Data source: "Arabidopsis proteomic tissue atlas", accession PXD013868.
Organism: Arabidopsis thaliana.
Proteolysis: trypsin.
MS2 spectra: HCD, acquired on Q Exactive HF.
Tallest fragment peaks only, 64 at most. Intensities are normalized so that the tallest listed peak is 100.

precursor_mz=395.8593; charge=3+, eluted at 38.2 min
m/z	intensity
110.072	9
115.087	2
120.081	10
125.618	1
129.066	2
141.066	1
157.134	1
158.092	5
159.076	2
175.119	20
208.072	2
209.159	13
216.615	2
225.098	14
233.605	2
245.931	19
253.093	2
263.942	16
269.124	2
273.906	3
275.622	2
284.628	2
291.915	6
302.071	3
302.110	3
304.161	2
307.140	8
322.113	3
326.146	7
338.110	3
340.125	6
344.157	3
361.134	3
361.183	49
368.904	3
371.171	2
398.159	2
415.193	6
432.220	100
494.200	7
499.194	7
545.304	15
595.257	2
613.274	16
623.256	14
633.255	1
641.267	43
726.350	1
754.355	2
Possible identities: {"SHDGPFIAGER": "99%"}
Mass error: -1.1 ppm
Share of listed intensity explained: 73%
Backbone bonds with an ion: 8 of 10
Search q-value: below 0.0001
Matched peaks: 432.220 = y4 | 361.183 = y3 | 641.267 = b6 | 175.119 = y1 | 613.274 = a6 | 545.304 = y5 | 623.256 = b6-H2O | 225.098 = b2 | 120.081 = immonium F | 110.072 = immonium H | 494.200 = b5 | 340.125 = b3 | 415.193 = y4-NH3 | 158.092 = y1-NH3 | 322.113 = b3-H2O | 344.157 = y3-NH3 | 754.355 = b7 | 304.161 = y2 | 216.615 = y4^2 | 253.093 = internal HD | 129.066 = internal AG